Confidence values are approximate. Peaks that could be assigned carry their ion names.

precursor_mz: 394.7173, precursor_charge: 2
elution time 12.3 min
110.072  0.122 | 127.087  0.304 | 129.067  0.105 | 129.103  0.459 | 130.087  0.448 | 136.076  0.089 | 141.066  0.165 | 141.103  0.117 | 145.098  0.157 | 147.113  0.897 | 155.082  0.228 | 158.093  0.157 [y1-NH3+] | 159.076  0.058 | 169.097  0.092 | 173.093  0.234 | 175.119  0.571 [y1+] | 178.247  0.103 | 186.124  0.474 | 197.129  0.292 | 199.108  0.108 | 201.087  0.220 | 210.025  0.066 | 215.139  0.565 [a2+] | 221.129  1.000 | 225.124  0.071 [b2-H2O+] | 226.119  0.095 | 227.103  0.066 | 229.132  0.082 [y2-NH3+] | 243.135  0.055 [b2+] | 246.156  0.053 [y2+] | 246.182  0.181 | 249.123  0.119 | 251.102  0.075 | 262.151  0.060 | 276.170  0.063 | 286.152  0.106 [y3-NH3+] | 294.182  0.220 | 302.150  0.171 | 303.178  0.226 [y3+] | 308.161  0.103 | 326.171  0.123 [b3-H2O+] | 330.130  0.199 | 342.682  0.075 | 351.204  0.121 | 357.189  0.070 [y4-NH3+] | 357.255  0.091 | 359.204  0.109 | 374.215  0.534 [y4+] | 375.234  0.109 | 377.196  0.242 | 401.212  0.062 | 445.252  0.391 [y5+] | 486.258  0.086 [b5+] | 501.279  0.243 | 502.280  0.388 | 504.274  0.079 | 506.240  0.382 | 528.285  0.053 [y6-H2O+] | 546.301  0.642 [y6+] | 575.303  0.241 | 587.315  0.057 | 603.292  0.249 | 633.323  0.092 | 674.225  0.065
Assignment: EITAAGAR, probability 0.99
Chemical formula: C32H57N11O12 | Share of listed intensity explained: 28% | Cleavages seen: 6 of 7 | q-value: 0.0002 | Observed mass: 787.420 Da

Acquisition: Sample from Moorella thermoacetica ATCC 39073. The sample: strain: ATCC 39073. Digest: trypsin. For these measurements the instrument was Orbitrap Fusion Lumos and fragmentation was done by HCD.